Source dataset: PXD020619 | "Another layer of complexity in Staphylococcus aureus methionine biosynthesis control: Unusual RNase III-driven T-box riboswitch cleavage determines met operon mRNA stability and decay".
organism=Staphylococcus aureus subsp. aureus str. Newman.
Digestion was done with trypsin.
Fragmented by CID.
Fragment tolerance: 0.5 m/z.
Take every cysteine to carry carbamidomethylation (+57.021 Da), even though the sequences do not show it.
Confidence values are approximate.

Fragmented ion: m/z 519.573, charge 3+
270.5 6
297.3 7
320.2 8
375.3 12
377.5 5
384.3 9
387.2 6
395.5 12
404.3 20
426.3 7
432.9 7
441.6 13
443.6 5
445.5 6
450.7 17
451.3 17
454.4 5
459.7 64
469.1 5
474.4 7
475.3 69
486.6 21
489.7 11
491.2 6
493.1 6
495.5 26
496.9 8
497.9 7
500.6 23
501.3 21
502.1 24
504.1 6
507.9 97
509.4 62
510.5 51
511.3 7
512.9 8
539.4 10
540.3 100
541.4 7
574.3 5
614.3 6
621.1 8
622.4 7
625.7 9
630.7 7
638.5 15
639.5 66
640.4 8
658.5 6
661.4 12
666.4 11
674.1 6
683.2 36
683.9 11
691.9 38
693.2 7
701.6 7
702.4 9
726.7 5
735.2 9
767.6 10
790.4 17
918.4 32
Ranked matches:
  SSYHADEQVNEAAK[+8.0142] (prob. 0.99)
Modified residues: a heavy SILAC label on K14; Molecular formula: C58[13C]6H97N17[15N]2O26; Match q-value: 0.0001; Protein's organism: Staphylococcus aureus; Neutral mass: 1555.697 Da; Order not fixed by the main ion series: Y3-H4, A5-D6, A13-K14
Explained peaks:
297.3  y3
375.3  y7-H2O^2
384.3  y7^2
426.3  y4
459.7  b8^2
475.3  b4
509.4  b9^2
540.3  y5
541.4  y5+i
639.5  y6
640.4  y6+i
661.4  b6
666.4  b12^2
691.9  y12^2
767.6  y7
790.4  b7
918.4  b8